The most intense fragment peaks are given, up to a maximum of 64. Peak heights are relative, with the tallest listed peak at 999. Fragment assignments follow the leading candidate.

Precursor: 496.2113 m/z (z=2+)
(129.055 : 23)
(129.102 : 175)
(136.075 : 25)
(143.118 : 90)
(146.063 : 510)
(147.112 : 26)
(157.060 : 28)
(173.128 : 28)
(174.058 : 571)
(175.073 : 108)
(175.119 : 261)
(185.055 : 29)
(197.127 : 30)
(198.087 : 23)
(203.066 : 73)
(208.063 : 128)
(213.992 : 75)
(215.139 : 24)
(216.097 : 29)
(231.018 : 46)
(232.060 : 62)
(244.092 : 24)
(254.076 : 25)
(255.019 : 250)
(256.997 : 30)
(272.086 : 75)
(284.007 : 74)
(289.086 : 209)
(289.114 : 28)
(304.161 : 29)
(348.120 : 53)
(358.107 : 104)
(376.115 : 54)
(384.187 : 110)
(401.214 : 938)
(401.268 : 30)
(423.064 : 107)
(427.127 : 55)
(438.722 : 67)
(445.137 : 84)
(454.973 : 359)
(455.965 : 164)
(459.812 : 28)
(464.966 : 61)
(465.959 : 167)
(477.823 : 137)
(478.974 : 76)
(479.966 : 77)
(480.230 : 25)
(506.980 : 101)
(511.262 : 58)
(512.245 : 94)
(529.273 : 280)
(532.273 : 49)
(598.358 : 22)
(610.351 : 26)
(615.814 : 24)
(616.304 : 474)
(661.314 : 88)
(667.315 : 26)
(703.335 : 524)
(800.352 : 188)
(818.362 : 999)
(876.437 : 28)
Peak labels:
y7	818.362
y3	401.214
b1	174.058
y6	703.335
a1	146.063
y5	616.304
y4	529.273
y1	175.119
b2	289.086
y7-H2O	800.352
y3-NH3	384.187
internal-SS	175.073
b3-H2O	358.107
y4-NH3	512.245
b4-H2O	445.137
internal-DS	203.066
y4-H2O	511.262
b3	376.115
a3	348.120
y2	304.161
internal-SQ	216.097
internal-DS-H2O	185.055
internal-SS-H2O	157.060
internal-SQ-H2O	198.087
Call: [+42.0106]-MDSSQPER
Estimated confidence: 0.99
Not ruled out: none in contention
PTMs: acetylation on the N-terminus; Molecular formula: C38H62N12O17S; Theoretical neutral mass: 990.4077 Da; Share of listed intensity explained: 66%; Source protein: Inhibitor of growth protein 2 (ING2, Q9H160); Protein positions: 140-147; Organism: Homo sapiens; Measured neutral mass: 990.408 Da

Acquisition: Material from Homo sapiens was analysed. For digestion, trypsin was used. Precursor fragmentation: HCD.